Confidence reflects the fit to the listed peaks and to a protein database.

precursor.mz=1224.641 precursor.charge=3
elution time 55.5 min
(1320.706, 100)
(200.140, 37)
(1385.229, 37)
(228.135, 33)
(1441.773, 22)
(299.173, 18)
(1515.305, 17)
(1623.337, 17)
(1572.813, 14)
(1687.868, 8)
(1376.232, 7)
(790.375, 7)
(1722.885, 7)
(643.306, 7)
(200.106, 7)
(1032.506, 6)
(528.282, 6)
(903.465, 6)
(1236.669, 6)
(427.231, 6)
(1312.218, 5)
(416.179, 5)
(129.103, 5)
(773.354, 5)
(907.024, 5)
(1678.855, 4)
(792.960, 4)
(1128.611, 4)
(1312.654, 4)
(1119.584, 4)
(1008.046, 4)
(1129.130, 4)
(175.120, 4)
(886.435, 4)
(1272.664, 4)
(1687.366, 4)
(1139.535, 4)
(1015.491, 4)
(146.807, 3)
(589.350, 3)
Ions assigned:
y1	175.120
internal AQ	200.106
a2	200.140
b2	228.135
b3	299.173
internal AQTD	416.179
b4	427.231
b5	528.282
y5	589.350
b6	643.306
b7-NH3	773.354
b7	790.375
y13 2+	792.960
b8-NH3	886.435
b8	903.465
y15 2+	907.024
y17 2+	1008.046
b9-NH3	1015.491
b9	1032.506
y19 2+	1128.611
y21 2+	1236.669
y23 2+	1320.706
y24-H2O 2+	1376.232
y24 2+	1385.229
y25 2+	1441.773
y26 2+	1515.305
y27 2+	1572.813
y28 2+	1623.337
y29-NH3 2+	1678.855
y29 2+	1687.366
y29 2+ M+1	1687.868
y30 2+	1722.885
Plausible peptides:
1. NIAQTDFLEPASEQLSDIDRELLELIEQSKAR (90%)
Mods: none
Molecular formula: C158H259N43O57
Protein match: Cell division protein FtsZ (ftsZ, Q6LXB6)
Taxon: Methanococcus maripaludis
Neutral mass: 3670.901 Da
Residues the ladder does not order: N1-I2, P10-A11, S12-E13, Q14-L15, S16-D17, I18-D19, R20-E27, Q28-A31

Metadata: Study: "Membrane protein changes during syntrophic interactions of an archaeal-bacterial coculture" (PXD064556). The study's record names Nitratidesulfovibrio vulgaris str. Hildenborough and Methanococcus maripaludis S2. The sample: material: whole cells; medium: CCMA medium, anaerobic, 37 °C; time: stationary phase. The peptides result from digestion with trypsin. Acquisition details: instrument Orbitrap Exploris 480, fragmentation HCD.